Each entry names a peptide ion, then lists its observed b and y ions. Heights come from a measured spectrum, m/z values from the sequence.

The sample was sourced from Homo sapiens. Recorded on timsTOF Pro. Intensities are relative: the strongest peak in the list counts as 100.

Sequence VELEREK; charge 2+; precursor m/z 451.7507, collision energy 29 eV
229.118 100 b2
432.257 55 y3
561.299 35 y4
627.346 65 b5
674.383 76 y5
756.389 70 b6
803.426 56 y6

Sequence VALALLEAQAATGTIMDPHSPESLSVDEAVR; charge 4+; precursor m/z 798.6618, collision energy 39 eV
284.197 100 b3
355.234 17 b4
468.318 27 b5
474.267 54 y4
581.402 70 b6
589.294 32 y5
710.445 38 b7
713.352 48 y13++
761.878 45 y14++
775.394 93 y7
781.482 23 b8
819.392 45 y15++
884.912 73 y16++
888.479 48 y8
941.454 56 y17++
991.978 45 y18++
1020.489 62 y19++
1051.615 27 b11
1071.013 47 y20++
1106.531 71 y21++
1142.050 45 y22++
1201.606 27 y11
1288.638 29 y12
1522.750 40 y14

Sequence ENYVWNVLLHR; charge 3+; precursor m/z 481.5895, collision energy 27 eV
312.178 73 y2
407.156 30 b3
425.262 24 y3
469.272 44 y7++
538.346 100 y4
637.414 59 y5
692.304 24 b5
751.457 54 y6
806.347 14 b6
905.415 22 b7
937.537 33 y7
1036.605 15 y8

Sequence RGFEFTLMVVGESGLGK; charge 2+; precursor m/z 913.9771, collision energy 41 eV
637.309 75 b5
647.336 54 y7
738.357 56 b6
746.404 52 y8
845.473 57 y9
851.441 100 b7
976.513 58 y10
982.482 42 b8
1180.618 46 b10

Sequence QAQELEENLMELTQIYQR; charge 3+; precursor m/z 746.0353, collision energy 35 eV
457.204 48 b4
466.241 65 y3
570.288 12 b5
579.325 39 y4
699.331 46 b6
707.383 25 y5
808.431 100 y6
828.373 42 b7
921.515 41 y7
942.416 31 b8
1050.558 78 y8
1054.520 45 y17++
1055.500 30 b9
1181.598 28 y9
1186.541 34 b10
1294.682 5 y10

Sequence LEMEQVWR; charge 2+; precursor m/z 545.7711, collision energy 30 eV
243.134 30 b2
361.198 72 y2
460.267 17 y3
503.217 33 b4
588.325 43 y4
717.368 49 y5
848.408 100 y6
977.451 25 y7

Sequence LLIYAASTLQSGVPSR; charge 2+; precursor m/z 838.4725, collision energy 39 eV
340.259 58 b3
359.204 100 y3
458.272 78 y4
503.323 41 b4
515.294 65 y5
574.360 73 b5
602.326 45 y6
645.397 47 b6
730.384 35 y7
843.468 52 y8
944.516 48 y9
946.561 43 b9
1031.548 68 y10
1102.585 60 y11
1173.622 38 y12
1317.741 31 b13
1336.686 35 y13
1449.770 19 y14